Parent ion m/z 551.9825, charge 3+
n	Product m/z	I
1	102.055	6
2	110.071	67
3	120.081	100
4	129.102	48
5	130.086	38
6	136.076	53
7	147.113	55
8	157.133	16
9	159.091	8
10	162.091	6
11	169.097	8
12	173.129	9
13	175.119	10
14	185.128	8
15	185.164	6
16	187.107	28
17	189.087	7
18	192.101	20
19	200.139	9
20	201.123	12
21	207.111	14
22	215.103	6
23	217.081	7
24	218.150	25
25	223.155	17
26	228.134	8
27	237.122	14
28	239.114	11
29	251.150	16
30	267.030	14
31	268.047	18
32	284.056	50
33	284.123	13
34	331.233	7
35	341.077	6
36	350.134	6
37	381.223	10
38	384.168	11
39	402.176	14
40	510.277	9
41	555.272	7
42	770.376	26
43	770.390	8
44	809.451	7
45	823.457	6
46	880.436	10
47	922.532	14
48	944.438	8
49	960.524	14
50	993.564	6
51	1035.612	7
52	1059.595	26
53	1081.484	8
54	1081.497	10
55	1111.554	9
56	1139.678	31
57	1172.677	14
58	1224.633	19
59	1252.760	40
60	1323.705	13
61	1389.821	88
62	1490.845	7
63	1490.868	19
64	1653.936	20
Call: YTHIVDRPEIVLAK (99%)
Modified residues: none
Formula: C76H124N20O21
Calculated mass: 1652.9250 Da
Precursor error: +0.4 ppm
Intensity explained: 58%
Cleavages seen: 9 of 13
Protein: Nebulin isoform X1 (neb, A0AC58GGB3)
Location: 4129-4142
Taxon: Danio rerio
Neutral mass: 1652.926 Da
Order not fixed by the main ion series: V5-E9
Labelled peaks: 1389.821 [y12], 110.071 [Imm-H], 147.113 [y1], 136.076 [Imm-Y], 129.102 [y1-H2O], 1252.760 [y11], 130.086 [y1-NH3], 1139.678 [y10], 187.107 [internal VD-CO], 218.150 [y2], 1653.936 [precursor], 1224.633 [b10], 1490.868 [y13], 223.155 [internal HI-CO], 157.133 [internal LA-CO], 251.150 [internal HI], 402.176 [b3], 237.122 [a2], 1323.705 [b11], 201.123 [y2-NH3], 239.114 [internal TH], 384.168 [b3-H2O], 1111.554 [b9], 200.139 [y2-H2O], 185.128 [internal LA], 331.233 [y3], 215.103 [internal VD], 102.055 [Imm-E]

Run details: The sample was prepared from Danio rerio. Sample conditions: material: larval heads. The protease here was trypsin. Which instrument? Q Exactive. Charge deconvolution was applied to those fragments whose charge was readable.